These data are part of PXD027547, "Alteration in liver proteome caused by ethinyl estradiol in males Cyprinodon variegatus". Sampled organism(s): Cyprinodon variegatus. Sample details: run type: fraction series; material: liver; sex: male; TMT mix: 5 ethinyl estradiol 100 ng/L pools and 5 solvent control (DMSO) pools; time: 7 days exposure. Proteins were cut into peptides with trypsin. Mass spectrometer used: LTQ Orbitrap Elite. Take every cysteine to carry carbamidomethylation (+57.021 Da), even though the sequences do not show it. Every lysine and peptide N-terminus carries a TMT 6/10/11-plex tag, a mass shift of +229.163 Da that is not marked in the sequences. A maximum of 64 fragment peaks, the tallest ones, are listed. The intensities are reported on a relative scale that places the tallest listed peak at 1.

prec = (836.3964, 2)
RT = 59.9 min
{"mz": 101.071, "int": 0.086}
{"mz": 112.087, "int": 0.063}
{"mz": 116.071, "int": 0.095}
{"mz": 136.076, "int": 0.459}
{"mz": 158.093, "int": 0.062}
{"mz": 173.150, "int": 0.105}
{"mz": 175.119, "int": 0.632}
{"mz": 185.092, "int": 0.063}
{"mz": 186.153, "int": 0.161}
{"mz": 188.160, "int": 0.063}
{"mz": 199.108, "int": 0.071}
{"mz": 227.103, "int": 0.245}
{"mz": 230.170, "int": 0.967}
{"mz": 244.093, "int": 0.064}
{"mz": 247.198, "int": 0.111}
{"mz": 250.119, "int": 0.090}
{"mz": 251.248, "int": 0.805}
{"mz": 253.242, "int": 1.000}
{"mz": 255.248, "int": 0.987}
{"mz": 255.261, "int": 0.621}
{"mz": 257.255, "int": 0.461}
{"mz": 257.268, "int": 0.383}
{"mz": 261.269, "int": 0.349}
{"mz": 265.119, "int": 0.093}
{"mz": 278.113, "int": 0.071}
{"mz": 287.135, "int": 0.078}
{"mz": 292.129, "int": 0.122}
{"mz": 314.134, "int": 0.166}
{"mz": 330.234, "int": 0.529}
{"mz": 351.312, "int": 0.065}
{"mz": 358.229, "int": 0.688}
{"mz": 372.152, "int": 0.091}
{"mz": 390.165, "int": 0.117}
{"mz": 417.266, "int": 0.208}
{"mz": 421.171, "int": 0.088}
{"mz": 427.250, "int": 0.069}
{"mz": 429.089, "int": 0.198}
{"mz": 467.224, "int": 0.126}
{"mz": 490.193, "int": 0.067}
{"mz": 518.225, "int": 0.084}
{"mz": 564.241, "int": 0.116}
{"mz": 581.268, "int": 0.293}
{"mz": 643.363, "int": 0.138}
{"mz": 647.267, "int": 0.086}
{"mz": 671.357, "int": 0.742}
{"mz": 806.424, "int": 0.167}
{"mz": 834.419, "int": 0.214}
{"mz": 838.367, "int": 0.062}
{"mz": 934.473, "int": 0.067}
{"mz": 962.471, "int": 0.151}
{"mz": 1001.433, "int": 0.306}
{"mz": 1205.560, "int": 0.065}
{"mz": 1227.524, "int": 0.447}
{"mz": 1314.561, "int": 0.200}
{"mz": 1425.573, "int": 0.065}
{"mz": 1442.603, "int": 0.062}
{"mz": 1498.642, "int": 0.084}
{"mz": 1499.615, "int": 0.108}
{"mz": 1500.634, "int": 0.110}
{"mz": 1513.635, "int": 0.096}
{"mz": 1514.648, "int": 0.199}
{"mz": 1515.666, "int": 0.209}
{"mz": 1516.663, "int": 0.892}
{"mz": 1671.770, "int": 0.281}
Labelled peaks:
175.119,y1
467.224,y3
581.268,y4
838.367,y6
1001.433,y7
1227.524,y9
1314.561,y10
358.229,b1
671.357,b4
834.419,b5
962.471,b6
1205.560,b8
158.093,y1-NH3
287.135,y2-NH3
564.241,y4-NH3
427.250,b2-H2O
330.234,a1
417.266,a2
643.363,a4
806.424,a5
1671.770,p
314.134,internal SPE
372.152,internal QEN
390.165,internal PEY
421.171,internal EYQ
518.225,internal PEYQ
647.267,internal PEYQE
101.071,imm Q
112.087,imm R-NH3
136.076,imm Y
230.170,intact tag
ID: QSPEYQENYER (confidence 0.99)
Calculated monoisotopic mass: 1670.7739 Da | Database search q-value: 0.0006 | Species: Cyprinodon variegatus | Precursor neutral mass: 1670.778 Da | Residues the ladder does not order: P3-E4, Y9-E10